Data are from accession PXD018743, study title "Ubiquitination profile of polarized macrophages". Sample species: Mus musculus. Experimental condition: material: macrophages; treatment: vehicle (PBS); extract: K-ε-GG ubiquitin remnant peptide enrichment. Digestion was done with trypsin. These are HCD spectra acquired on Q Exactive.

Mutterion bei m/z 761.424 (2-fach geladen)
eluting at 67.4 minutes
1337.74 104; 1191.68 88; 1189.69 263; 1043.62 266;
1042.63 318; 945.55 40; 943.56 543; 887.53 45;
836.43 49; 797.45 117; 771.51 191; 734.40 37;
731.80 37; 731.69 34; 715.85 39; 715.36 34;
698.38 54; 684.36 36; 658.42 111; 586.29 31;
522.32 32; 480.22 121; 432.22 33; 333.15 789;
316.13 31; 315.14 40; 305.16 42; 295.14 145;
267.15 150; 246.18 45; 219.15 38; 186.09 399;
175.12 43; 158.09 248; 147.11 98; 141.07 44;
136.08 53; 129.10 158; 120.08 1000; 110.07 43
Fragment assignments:
mz,ion
147.11,y1
246.18,y2
658.42,y5
771.51,y6
943.56,y8
1042.63,y9
1189.69,y10
186.09,b2
333.15,b3
480.22,b4
129.10,y1-H2O
315.14,b3-H2O
316.13,b3-NH3
158.09,a2
305.16,a3
267.15,internal-FF-CO
295.14,internal-FF
120.08,F immonium
Peptide candidates:
1. NAFFVGDLGK[GG]IVK	99%
Molecular formula: C71H112N18O19
Explained intensity: 78%
Source protein: Antizyme inhibitor 1 (Azin1, O35484)
Location: 38-50